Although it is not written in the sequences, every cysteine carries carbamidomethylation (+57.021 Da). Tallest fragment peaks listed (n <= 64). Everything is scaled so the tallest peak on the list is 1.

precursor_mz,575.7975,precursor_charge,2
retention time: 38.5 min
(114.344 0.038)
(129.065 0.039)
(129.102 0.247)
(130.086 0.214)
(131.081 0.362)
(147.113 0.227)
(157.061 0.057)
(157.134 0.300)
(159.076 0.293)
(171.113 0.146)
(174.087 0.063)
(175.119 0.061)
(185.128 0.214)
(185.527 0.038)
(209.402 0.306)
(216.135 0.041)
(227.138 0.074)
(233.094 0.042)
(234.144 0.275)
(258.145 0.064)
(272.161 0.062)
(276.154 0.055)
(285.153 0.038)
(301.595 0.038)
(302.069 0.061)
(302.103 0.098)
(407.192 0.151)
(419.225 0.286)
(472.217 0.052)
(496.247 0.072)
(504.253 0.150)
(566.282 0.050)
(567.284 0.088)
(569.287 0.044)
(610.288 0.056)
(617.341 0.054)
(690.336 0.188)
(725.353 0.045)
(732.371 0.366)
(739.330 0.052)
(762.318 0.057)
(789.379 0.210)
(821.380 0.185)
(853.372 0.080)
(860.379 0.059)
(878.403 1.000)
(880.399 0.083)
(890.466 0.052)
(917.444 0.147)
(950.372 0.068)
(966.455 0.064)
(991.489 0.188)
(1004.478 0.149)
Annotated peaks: 147.113 y1 +K, 234.144 y2 +S, 419.225 y4 +GQ, 504.253 b4, 617.341 b5 +L, 732.371 b6 +D, 789.379 b7 +G, 917.444 b8 +Q, 1004.478 b9 +S, 129.102 y1-H2O, 130.086 y1-NH3, 216.135 y2-H2O, 567.284 parent-NH3++
Rank 1: RAFELDGQSK (99%)
Elemental formula: C49H79N15O17
Calculated monoisotopic mass: 1149.5778 Da
Mass error: +2.3 ppm
Explained intensity: 33%
Cleavages seen: 6 of 9
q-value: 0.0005
Protein match: Exonuclease SbcC (BSQ49_04560, A0A3Q8CBW7)
Protein positions: 147-156
Neutral mass: 1149.580 Da
Looks chimeric with: SAIGSNNVMEK (2+), giving 159.076 b2, 272.161 b3, 276.154 y2, 407.192 y3, 821.380 y7, 878.403 y8, 991.489 y9

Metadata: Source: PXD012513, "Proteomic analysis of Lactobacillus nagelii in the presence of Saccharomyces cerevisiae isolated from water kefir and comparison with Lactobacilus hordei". Cultures TCA-precipitated, acetone washed, urea lysis with glass-bead disruption, DTT reduction, chloroacetamide alkylation, trypsin digestion, C18 desalting; nanoLC C18 120 min gradient on Q Exactive HF, data-dependent HCD, label-free. Sample details: organism: Liquorilactobacillus hordei; strain: TMW 1.1822; material: whole culture cells; treatment: none (single culture); time: 10 hour; medium: water kefir medium. Proteins were cut into peptides with trypsin. Instrument: Q Exactive HF; fragmentation: HCD.